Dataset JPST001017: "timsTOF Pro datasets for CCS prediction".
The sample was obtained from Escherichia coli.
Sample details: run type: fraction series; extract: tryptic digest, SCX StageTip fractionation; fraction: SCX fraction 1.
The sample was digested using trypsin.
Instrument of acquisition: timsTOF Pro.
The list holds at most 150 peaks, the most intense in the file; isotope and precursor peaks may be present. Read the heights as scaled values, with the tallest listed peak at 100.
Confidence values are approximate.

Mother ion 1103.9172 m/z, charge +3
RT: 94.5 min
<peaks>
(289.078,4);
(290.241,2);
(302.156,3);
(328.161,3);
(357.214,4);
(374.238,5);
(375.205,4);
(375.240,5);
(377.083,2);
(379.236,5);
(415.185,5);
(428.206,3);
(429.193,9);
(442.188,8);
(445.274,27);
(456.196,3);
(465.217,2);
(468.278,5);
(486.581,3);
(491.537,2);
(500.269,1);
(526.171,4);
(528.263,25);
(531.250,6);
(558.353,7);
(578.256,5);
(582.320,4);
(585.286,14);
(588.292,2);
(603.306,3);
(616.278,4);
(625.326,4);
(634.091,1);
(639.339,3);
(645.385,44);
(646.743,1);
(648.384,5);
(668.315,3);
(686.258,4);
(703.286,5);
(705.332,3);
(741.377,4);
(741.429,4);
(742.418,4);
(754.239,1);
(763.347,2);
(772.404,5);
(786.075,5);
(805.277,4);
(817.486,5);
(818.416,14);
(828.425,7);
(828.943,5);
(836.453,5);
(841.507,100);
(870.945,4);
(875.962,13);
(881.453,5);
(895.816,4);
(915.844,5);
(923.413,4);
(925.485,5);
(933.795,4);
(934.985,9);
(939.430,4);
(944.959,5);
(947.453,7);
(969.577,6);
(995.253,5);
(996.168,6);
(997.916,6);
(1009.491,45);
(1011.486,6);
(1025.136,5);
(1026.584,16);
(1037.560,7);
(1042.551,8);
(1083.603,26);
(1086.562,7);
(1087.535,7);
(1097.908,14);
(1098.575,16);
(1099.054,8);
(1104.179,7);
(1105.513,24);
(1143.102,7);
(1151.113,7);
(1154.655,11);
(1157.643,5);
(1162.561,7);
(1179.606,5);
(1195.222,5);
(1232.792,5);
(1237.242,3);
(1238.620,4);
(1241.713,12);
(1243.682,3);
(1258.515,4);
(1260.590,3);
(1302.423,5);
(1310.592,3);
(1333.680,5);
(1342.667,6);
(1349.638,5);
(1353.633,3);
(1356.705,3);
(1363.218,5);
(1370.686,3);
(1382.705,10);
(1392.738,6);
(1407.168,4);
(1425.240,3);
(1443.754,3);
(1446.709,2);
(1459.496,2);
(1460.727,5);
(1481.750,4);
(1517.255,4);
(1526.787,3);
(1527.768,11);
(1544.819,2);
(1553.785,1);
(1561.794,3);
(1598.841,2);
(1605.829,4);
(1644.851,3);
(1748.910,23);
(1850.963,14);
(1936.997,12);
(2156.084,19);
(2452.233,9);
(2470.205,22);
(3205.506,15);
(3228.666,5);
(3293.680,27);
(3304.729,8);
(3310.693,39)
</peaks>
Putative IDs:
1. GIEEVGPNNVPYIVATITSNSAGGQPVSLANLK, probability 99%
Mods: none
Chemical formula: C145H237N39O49
Theoretical neutral mass: 3308.7252 Da
Error: +1.4 ppm
Matched intensity: 45%
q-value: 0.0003
Protein match: Tryptophanase (tnaA, Q8XB34)
Residues: 179-211
Organism: Escherichia coli
Residues whose order the peaks leave open: G1-E4, P7-V10, P11-I13, A15-T16, T18-S21, P26-V27, N31-K33
Fragment ions: 328.161 -> int(NNV), 357.214 -> y_3-NH3, 374.238 -> y_3, 429.193 -> b_4, 445.274 -> y_4, 468.278 -> int(PVSLA), 500.269 -> a_5, 528.263 -> b_5, 558.353 -> y_5, 582.320 -> int(PVSLAN), 585.286 -> b_6, 645.385 -> y_6, 772.404 -> y_16 2+, 828.943 -> y_17 2+, 841.507 -> y_8, 870.945 -> y_18-NH3 2+, 969.577 -> y_9, 1009.491 -> b_10, 1026.584 -> y_10, 1083.603 -> y_11, 1097.908 -> precursor-H2O 3+, 1151.113 -> y_23 2+, 1154.655 -> y_12, 1363.218 -> y_27 2+, 1382.705 -> b_13, 1481.750 -> b_14, 1526.787 -> y_16-NH3, 1561.794 -> y_31-NH3 2+, 1748.910 -> b_17-H2O, 1850.963 -> b_18-NH3, 1936.997 -> b_19-H2O, 2156.084 -> b_21, 2452.233 -> b_25-NH3